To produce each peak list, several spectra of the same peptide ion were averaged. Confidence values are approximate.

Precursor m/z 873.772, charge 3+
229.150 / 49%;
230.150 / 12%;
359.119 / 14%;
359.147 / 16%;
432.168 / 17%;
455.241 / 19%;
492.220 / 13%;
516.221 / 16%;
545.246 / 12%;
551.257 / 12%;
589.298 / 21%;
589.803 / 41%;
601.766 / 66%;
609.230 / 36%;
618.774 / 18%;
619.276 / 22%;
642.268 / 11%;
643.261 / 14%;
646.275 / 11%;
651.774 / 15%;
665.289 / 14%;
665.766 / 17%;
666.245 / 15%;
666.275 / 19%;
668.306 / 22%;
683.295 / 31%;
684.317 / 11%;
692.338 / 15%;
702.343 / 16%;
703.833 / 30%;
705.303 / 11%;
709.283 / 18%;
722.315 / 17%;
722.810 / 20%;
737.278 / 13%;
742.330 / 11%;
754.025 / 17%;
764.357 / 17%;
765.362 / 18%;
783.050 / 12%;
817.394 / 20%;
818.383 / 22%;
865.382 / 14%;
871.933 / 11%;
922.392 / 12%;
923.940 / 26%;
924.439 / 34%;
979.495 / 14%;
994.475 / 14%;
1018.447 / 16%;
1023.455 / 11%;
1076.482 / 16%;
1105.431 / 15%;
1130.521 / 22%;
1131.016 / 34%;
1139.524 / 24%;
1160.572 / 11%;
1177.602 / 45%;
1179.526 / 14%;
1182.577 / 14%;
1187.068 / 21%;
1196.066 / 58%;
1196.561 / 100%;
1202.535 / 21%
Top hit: HAGDLGNVTAGADGVANINVTDSQIPL
How sure: very likely
Mods: none
Elemental formula: C110H179N33O41
Matched intensity: 42%
Cleavages seen: 11 of 26
Assignments:
b_25++ 13C	1196.561
b_25++	1196.066
y_2	229.150
b_24-NH3++	1131.016
b_20++ 13C	924.439
b_16++	703.833
b_20++	923.940
b_24++	1139.524
b_24-H2O++	1130.521
b_15++	668.306
b_14++ 13C	619.276
b_25-H2O++	1187.068
b_18++	817.394
b_14++	618.774
b_8	764.357
int(TDSQ)	432.168
b_7	665.289
b_13	1179.526
y_2 13C	230.150
b_6	551.257
b_22-NH3++	1023.455

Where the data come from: Species of origin: Zea mays. MS2 fragmentation method: CID.